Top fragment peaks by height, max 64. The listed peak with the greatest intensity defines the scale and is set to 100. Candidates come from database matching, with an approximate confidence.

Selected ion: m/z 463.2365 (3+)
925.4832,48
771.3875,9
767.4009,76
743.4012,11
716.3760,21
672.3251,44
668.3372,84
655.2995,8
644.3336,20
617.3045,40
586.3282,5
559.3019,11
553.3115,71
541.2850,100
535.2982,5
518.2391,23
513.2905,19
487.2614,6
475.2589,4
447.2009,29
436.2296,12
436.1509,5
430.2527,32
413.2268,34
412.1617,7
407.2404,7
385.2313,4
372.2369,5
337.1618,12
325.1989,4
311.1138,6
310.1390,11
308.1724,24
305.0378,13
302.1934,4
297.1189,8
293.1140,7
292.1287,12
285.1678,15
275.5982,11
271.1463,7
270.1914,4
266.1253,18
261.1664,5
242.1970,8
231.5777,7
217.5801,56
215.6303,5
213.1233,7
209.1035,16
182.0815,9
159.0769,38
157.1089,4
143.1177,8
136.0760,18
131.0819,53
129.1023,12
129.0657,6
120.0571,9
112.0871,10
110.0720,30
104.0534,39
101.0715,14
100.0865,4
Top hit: RQQQMVVAHQY
ID confidence: almost certain, 99%
Elemental formula: C59H94N20O17S
Calculated mass: 1386.6827 Da
Error: +3.6 ppm
Share of listed intensity explained: 47%
Cleavages seen: 9 of 10
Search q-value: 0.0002
Source protein: Tensin-3 (TNS3, Q68CZ2)
Location: 591-601
Fragment annotation: 182.0815 (y1), 310.1390 (y2), 447.2009 (y3), 518.2391 (y4), 617.3045 (y5), 716.3760 (y6), 285.1678 (b2), 413.2268 (b3), 541.2850 (b4), 271.1463 (b4++), 672.3251 (b5), 771.3875 (b6), 292.1287 (y2-H2O), 293.1140 (y2-NH3), 655.2995 (b5-NH3), 385.2313 (a3), 513.2905 (a4), 644.3336 (a5), 743.4012 (a6), 308.1724 (int. VAH), 337.1618 (int. AHQ), 407.2404 (int. VVAH), 436.2296 (int. VAHQ), 101.0715 (immonium Q), 104.0534 (immonium M), 110.0720 (immonium H), 112.0871 (immonium R-NH3), 136.0760 (immonium Y)

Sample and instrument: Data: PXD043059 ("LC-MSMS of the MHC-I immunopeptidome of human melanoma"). The sample analysed here came from Homo sapiens. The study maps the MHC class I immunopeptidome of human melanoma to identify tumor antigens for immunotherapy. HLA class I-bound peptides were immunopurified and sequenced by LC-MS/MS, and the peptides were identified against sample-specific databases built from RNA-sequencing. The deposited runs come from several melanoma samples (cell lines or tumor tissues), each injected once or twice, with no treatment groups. Experimental condition: extract: MHC class I immunoprecipitated peptides. The spectra come from peptides that were not subjected to protease digestion. Recorded on orbitrap.